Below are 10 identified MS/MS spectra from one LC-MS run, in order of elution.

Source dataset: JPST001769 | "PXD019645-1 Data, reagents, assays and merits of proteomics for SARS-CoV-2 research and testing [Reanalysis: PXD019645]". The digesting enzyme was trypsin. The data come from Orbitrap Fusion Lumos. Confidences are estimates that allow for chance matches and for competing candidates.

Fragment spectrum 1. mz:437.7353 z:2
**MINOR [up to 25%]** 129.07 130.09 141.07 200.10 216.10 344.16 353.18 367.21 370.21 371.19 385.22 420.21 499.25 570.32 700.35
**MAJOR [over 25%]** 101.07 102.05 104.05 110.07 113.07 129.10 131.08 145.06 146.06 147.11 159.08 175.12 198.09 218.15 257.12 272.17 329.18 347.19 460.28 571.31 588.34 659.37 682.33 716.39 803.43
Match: ASGAQLEAK (0.99)
Modifications: none
Chemical formula: C36H63N11O14
Theoretical neutral mass: 873.4556 Da
Precursor mass error: +0.5 ppm
Matched intensity: 77%
Order not shown by the fragments: none
Annotated peaks: y7 at 716.39; a2 at 131.08; y2 at 218.15; y4 at 460.28; y5-NH3 at 571.31; y3-H2O at 329.18; b2 at 159.08; internal-GAQ at 257.12; b3-H2O at 198.09; y3 at 347.19; imm(Q) at 101.07; y1 at 147.11; y5 at 588.34; y1-H2O at 129.10; y6 at 659.37; y8 at 803.43; internal-SG at 145.06; imm(E) at 102.05; b3 at 216.10; internal-AQ at 200.10; y1-NH3 at 130.09; internal-GA at 129.07; b2-H2O at 141.07; y5-H2O at 570.32; internal-SGAQ at 344.16; internal-QLE at 371.19; internal-GAQL at 370.21

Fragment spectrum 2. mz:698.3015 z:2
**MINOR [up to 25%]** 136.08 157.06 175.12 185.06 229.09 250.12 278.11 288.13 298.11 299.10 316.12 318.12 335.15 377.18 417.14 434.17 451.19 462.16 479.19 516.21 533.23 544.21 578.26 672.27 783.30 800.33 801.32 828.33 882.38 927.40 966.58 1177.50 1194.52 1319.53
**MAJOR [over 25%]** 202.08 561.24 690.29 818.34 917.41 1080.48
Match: SNNYVQEPEC[+57.0215]R (0.99)
Modifications: carbamidomethylation on C10
Chemical formula: C56H86N18O22S
Theoretical neutral mass: 1394.5885 Da
Precursor mass error: -0.0 ppm
Matched intensity: 90%
Order not shown by the fragments: S1-N2, P8-E9
Annotated peaks: y6 at 818.34; y7 at 917.41; y4 at 561.24; b2 at 202.08; y5 at 690.29; y8 at 1080.48; b3 at 316.12; y6-NH3 at 801.32; y2 at 335.15; y4-NH3 at 544.21; b4 at 479.19; internal-NY-CO at 250.12; a4 at 451.19; y6-H2O at 800.33; y9 at 1194.52; b3-NH3 at 299.10; y5-H2O at 672.27; imm(Y) at 136.08; internal-NY at 278.11; y1 at 175.12; b2-NH3 at 185.06; b4-NH3 at 462.16; internal-NYV at 377.18; y2-NH3 at 318.12; internal-NN at 229.09; b5 at 578.26; y9-NH3 at 1177.50; a3 at 288.13; b3-H2O at 298.11

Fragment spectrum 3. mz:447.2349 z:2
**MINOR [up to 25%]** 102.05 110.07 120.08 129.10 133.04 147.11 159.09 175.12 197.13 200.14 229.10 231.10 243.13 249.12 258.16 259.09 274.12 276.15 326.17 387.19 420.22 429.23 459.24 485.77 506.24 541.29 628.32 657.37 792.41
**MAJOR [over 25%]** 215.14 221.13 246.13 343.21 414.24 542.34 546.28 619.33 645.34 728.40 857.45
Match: TFVSHFR (0.99)
Modifications: none
Chemical formula: C42H60N12O10
Theoretical neutral mass: 892.4555 Da
Precursor mass error: -0.3 ppm
Matched intensity: 38%
Order not shown by the fragments: H5-F6
Annotated peaks: a2 at 221.13; y5 at 645.34; y4 at 546.28; b2 at 249.12; y1 at 175.12; imm(F) at 120.08; imm(H) at 110.07; y3 at 459.24; y6 at 792.41; y5-NH3 at 628.32

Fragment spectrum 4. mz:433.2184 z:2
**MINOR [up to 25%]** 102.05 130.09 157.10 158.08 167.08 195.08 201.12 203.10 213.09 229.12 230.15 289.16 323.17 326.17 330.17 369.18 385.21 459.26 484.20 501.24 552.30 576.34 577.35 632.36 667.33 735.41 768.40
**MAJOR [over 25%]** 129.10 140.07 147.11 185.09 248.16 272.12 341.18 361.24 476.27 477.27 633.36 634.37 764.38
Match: TPDLYEK (0.90)
Modifications: none
Chemical formula: C39H60N8O14
Theoretical neutral mass: 864.4229 Da
Precursor mass error: -0.8 ppm
Matched intensity: 20%
Order not shown by the fragments: L4-E6
Annotated peaks: y1-H2O at 129.10; y1 at 147.11; y6 at 764.38; y1-NH3 at 130.09; y5 at 667.33; imm(E) at 102.05; y4 at 552.30

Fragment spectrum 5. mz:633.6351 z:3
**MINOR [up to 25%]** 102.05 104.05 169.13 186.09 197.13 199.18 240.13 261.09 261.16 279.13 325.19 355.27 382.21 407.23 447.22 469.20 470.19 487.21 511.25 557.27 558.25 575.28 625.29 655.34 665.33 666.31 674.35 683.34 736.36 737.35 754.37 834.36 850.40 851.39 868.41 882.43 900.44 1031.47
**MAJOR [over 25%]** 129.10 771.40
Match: QKDDPVANMEPVQGENK (0.99)
Modifications: none
Chemical formula: C78H127N23O30S
Theoretical neutral mass: 1897.8840 Da
Precursor mass error: -0.3 ppm
Matched intensity: 93%
Order not shown by the fragments: Q1-D4, P5-V6, G14-E15, N16-K17
Annotated peaks: y7 at 771.40; y1-H2O at 129.10; b8 at 868.41; b8-NH3 at 851.39; y8 at 900.44; y4 at 447.22; y5 at 575.28; b7 at 754.37; y5-H2O(2+) at 279.13; y5-NH3 at 558.25; b6-NH3 at 666.31; internal-PV-CO at 169.13; y8-H2O at 882.43; b7-NH3 at 737.35; y6 at 674.35; imm(M) at 104.05; a6 at 655.34; internal-AN at 186.09; internal-PVQ at 325.19; y2 at 261.16; internal-PV at 197.13; y9 at 1031.47; b4-NH3 at 470.19; internal-PVQGE at 511.25; b4-H2O at 469.20; b6 at 683.34; b4 at 487.21; y5-H2O at 557.27; b7-H2O at 736.36; b6-H2O at 665.33; internal-ME at 261.09; internal-PVAN at 382.21; imm(E) at 102.05; b2-NH3 at 240.13; b8-H2O at 850.40

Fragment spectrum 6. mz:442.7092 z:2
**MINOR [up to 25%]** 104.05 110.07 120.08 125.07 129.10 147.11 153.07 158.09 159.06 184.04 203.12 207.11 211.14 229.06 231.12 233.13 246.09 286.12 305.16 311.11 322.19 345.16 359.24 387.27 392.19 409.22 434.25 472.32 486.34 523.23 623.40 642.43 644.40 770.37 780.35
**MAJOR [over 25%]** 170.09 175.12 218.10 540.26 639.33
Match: NMVMSFR (0.99)
Modifications: none
Chemical formula: C37H61N11O10S2
Theoretical neutral mass: 883.4044 Da
Precursor mass error: -0.7 ppm
Matched intensity: 64%
Order not shown by the fragments: none
Annotated peaks: y5 at 639.33; y4 at 540.26; a2 at 218.10; y1 at 175.12; y3 at 409.22; imm(F) at 120.08; b2 at 246.09; imm(M) at 104.05; y3-NH3 at 392.19; y2-NH3 at 305.16; b3 at 345.16; internal-MV-CO at 203.12; b2-NH3 at 229.06; y2 at 322.19; y1-NH3 at 158.09; y6 at 770.37; internal-MV at 231.12; y4-NH3 at 523.23

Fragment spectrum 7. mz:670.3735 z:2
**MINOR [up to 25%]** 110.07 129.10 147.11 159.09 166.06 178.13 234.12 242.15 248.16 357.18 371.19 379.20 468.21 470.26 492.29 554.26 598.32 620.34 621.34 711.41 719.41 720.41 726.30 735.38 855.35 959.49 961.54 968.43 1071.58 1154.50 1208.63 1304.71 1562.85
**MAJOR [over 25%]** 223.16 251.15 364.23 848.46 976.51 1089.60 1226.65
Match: LHLQEVQLMTK (0.99)
Modifications: none
Chemical formula: C59H102N16O17S
Theoretical neutral mass: 1338.7330 Da
Precursor mass error: -0.4 ppm
Matched intensity: 78%
Order not shown by the fragments: none
Annotated peaks: b2 at 251.15; y9 at 1089.60; y10 at 1226.65; b7 at 848.46; b3 at 364.23; y8 at 976.51; a2 at 223.16; y2 at 248.16; b4 at 492.29; imm(H) at 110.07; y3 at 379.20; y8-NH3 at 959.49; b6 at 720.41; b8 at 961.54; b5 at 621.34; y1 at 147.11; y1-H2O at 129.10; y5 at 620.34; internal-LQEV at 470.26; y6 at 719.41; y10-H2O at 1208.63; internal-QEV at 357.18; internal-LQ at 242.15; internal-LQE at 371.19; y9-H2O at 1071.58
Probable co-eluting peptide: WGELEGDTYDR (2+, m/z 670.79): y4 at 554.26; y6 at 726.30; y7 at 855.35; y8 at 968.43; y10 at 1154.50

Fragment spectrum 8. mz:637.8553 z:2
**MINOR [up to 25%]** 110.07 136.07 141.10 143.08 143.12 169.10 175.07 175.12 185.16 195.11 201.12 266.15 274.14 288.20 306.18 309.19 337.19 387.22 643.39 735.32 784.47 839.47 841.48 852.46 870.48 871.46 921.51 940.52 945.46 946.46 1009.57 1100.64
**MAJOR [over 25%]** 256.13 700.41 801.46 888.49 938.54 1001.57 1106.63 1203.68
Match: SSVLSTGNQLLR (0.99)
Modifications: none
Chemical formula: C53H95N17O19
Theoretical neutral mass: 1273.6990 Da
Precursor mass error: -2.3 ppm
Matched intensity: 45%
Order not shown by the fragments: N8-L10
Annotated peaks: y8 at 888.49; y9 at 1001.57; b3-H2O at 256.13; y7 at 801.46; y6 at 700.41; b3 at 274.14; y1 at 175.12; b2 at 175.07; y5 at 643.39; y2 at 288.20; internal-LS at 201.12; y8-H2O at 870.48; y8-NH3 at 871.46; y10 at 1100.64; b4 at 387.22

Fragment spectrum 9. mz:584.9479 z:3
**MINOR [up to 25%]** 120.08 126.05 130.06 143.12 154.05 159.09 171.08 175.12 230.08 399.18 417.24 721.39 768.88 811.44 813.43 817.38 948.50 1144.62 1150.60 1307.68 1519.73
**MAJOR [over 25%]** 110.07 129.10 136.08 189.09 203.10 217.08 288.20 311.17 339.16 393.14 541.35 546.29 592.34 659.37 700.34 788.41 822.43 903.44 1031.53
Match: SENDYLKDEIEELR (0.99)
Modifications: none
Chemical formula: C74H117N19O30
Theoretical neutral mass: 1751.8214 Da
Precursor mass error: +0.3 ppm
Matched intensity: 52%
Order not shown by the fragments: S1-E2, N3-D4
Annotated peaks: y8 at 1031.53; y7 at 903.44; a2 at 189.09; y4 at 546.29; y2 at 288.20; b2 at 217.08; internal-NDY at 393.14; y5 at 659.37; imm(Y) at 136.08; y6 at 788.41; internal-ND at 230.08; y1 at 175.12; y3 at 417.24; y12(2+) at 768.88; y9 at 1144.62; y10 at 1307.68; y12-NH3 at 1519.73

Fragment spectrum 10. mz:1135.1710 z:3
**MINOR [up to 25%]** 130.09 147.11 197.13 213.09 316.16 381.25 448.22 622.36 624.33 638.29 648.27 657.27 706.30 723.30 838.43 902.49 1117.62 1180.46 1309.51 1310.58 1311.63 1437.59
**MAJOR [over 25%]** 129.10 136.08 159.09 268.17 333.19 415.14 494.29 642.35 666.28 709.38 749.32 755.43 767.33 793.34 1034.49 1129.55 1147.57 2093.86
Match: TPDTNHTPVALYPDSDLEKEEEESEEDWK (0.90)
Modifications: none
Chemical formula: C146H215N35O59
Theoretical neutral mass: 3402.4899 Da
Precursor mass error: +0.4 ppm
Matched intensity: 76%
Order not shown by the fragments: T1-H6, P8-A10, P13-E18
Annotated peaks: y2 at 333.19; b7 at 767.33; b10 at 1034.49; y17 at 2093.86; internal-PDSD at 415.14; imm(W) at 159.09; imm(Y) at 136.08; b6 at 666.28; internal-PVA at 268.17; y1-H2O at 129.10; b7-H2O at 749.32; b11 at 1147.57; b11-H2O at 1129.55; y6 at 793.34; y22-NH3(2+) at 1310.58; y3 at 448.22; a6 at 638.29; y1-NH3 at 130.09; y1 at 147.11; y11 at 1437.59; b6-H2O at 648.27; internal-PD at 213.09; y9 at 1180.46; y10 at 1309.51; internal-PDSDLE at 657.27; internal-PV at 197.13; y5 at 706.30; y2-NH3 at 316.16